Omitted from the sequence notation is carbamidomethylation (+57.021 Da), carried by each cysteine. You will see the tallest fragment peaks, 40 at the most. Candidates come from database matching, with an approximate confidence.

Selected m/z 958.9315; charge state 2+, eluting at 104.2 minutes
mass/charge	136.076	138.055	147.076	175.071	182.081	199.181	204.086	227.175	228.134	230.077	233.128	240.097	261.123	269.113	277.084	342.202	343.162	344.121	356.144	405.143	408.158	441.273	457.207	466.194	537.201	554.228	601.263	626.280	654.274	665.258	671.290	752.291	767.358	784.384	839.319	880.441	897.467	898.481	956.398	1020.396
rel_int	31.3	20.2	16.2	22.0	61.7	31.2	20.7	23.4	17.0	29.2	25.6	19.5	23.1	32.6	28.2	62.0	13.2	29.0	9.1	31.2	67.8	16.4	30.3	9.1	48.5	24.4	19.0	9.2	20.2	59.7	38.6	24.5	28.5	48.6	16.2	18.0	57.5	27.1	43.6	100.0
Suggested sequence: ILDVNDNIPYM[Oxidation]EQSSY
Posterior probability: 0.98
Modified residues: oxidation on M11; Calculated monoisotopic mass: 1915.8510 Da; Share of listed intensity explained: 83%; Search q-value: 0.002; Source protein: Desmoglein-1 (DSG1, Q02413); Position in protein: 259-274; Protein's organism: Homo sapiens; Precursor neutral mass: 1915.848 Da
Fragment ions: imm Y = 136.076 | int SS-CO = 147.076 | int SS = 175.071 | y1 = 182.081 | a2 = 199.181 | b2 = 227.175 | int NI = 228.134 | int ND = 230.077 | int PY-CO = 233.128 | int PY = 261.123 | y2 = 269.113 | int M[Oxidation]E = 277.084 | b3 = 342.202 | int DNI = 343.162 | int NDN = 344.121 | y3 = 356.144 | int M[Oxidation]EQ = 405.143 | int PYM[Oxidation] = 408.158 | b4 = 441.273 | int NDNI = 457.207 | y4-H2O = 466.194 | int PYM[Oxidation]E = 537.201 | int PYM[Oxidation]EQ = 665.258 | int PYM[Oxidation]EQS = 752.291 | b7-NH3 = 767.358 | b7 = 784.384 | b8-NH3 = 880.441 | b8 = 897.467 | y8-CH4SO = 956.398 | y8 = 1020.396

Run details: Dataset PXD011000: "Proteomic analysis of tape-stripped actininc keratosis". The sample material stems from Homo sapiens. Sample conditions: material: tape-stripped skin stratum corneum; clinical group: normal skin. Proteins were proteolysed with trypsin. Instrument: Q Exactive; fragmentation: HCD.